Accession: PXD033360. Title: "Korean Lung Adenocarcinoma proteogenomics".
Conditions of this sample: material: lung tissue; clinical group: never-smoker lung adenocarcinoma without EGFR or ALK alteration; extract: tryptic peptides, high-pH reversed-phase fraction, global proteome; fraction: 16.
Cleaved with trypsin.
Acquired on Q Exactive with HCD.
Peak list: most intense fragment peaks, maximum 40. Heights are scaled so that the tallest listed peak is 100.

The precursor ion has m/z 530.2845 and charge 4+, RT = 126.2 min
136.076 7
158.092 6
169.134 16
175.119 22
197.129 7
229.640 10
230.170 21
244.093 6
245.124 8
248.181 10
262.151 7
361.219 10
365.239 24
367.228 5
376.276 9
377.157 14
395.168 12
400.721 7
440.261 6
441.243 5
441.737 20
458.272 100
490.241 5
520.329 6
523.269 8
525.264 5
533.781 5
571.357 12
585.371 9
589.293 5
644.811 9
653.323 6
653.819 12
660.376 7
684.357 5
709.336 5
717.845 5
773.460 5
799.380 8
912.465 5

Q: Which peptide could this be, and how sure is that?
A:
* (tmt)-EQHLYYQDQLLPVSR (very strong)

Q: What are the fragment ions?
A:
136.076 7 imm Y
158.092 6 y1-NH3+
169.134 16 PV-CO internal
175.119 22 y1+
197.129 7 PV internal
229.640 10 y4++
230.170 21 whole tag
244.093 6 QD internal
245.124 8 y2-NH3+
248.181 10 unassigned
262.151 7 y2+
361.219 10 y3+
365.239 24 unassigned
367.228 5 unassigned
376.276 9 unassigned
377.157 14 unassigned
395.168 12 unassigned
400.721 7 unassigned
440.261 6 y4-H2O+
441.243 5 y4-NH3+
441.737 20 b5-H2O++
458.272 100 y4+
490.241 5 unassigned
520.329 6 unassigned
523.269 8 b6-H2O++
525.264 5 unassigned
533.781 5 unassigned
571.357 12 y5+
585.371 9 unassigned
589.293 5 unassigned
644.811 9 b8-H2O++
653.323 6 unassigned
653.819 12 b8++
660.376 7 unassigned
684.357 5 unassigned
709.336 5 b9-NH3++
717.845 5 b9++
773.460 5 unassigned
799.380 8 unassigned
912.465 5 unassigned

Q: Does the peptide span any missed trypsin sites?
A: None were missed.

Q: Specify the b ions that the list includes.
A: b8 and b9.

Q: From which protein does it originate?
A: Tryptase beta-2 (TPSB2, P20231), residues 92 to 106; number of other genes with the same peptide: 2.